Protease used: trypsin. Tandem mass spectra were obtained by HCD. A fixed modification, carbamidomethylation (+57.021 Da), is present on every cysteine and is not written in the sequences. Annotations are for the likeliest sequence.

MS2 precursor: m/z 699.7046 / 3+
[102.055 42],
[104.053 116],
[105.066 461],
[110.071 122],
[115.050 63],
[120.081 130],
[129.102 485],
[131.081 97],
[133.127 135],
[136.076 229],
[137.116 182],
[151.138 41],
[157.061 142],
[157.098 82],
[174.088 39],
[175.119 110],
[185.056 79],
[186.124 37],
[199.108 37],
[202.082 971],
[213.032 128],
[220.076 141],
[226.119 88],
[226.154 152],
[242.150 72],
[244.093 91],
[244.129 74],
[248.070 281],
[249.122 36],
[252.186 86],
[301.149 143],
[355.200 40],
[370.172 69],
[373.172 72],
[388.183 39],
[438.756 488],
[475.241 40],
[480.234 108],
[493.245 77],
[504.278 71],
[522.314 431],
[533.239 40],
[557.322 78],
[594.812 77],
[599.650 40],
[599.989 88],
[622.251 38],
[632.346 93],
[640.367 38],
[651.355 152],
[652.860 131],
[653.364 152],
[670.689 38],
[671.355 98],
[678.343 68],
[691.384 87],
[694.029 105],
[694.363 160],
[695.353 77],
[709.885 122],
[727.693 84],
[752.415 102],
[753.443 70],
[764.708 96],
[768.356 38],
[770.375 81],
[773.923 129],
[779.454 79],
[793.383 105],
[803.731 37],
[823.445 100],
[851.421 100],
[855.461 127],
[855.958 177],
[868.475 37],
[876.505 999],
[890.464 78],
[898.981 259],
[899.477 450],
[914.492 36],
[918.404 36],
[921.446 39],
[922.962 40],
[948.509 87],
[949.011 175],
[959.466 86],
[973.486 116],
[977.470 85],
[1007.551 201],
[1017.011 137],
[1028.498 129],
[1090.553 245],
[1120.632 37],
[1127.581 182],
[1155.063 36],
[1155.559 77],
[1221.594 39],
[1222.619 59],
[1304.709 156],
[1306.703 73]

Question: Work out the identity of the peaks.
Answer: 175.119 [y1]; 522.314 [y4]; 651.355 [y5]; 779.454 [y6]; 876.505 [y7]; 438.756 [y7²⁺]; 1007.551 [y8]; 504.278 [y8²⁺]; 1120.632 [y9]; 1304.709 [y11]; 652.860 [y11²⁺]; 709.885 [y12²⁺]; 773.923 [y13²⁺]; 855.461 [y14²⁺]; 898.981 [y15²⁺]; 599.650 [y15³⁺]; 948.509 [y16²⁺]; 670.689 [y17³⁺]; 202.082 [b2]; 301.149 [b3]; 388.183 [b4]; 793.383 [b7]; 977.470 [b9]; 1090.553 [b10]; 1221.594 [b11]; 890.464 [y15-NH3²⁺]; 185.056 [b2-NH3]; 370.172 [b4-H2O]; 533.239 [b5-H2O]; 959.466 [b9-H2O]; 480.234 [b9-H2O²⁺]; 174.088 [a2]; 694.029 [p-NH3³⁺]; 226.154 [int(PK)]; 355.200 [int(PKE)]; 102.055 [immonium E]; 104.053 [immonium M]; 110.071 [immonium H]; 136.076 [immonium Y]; 653.364 [y11²⁺+i]; 694.363 [p-NH3³⁺+i]; 855.958 [y14²⁺+i]; 899.477 [y15²⁺+i]; 949.011 [y16²⁺+i]

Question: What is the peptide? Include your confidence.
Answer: SNVSYKNPSLMPKEPHIR
ID confidence: 0.99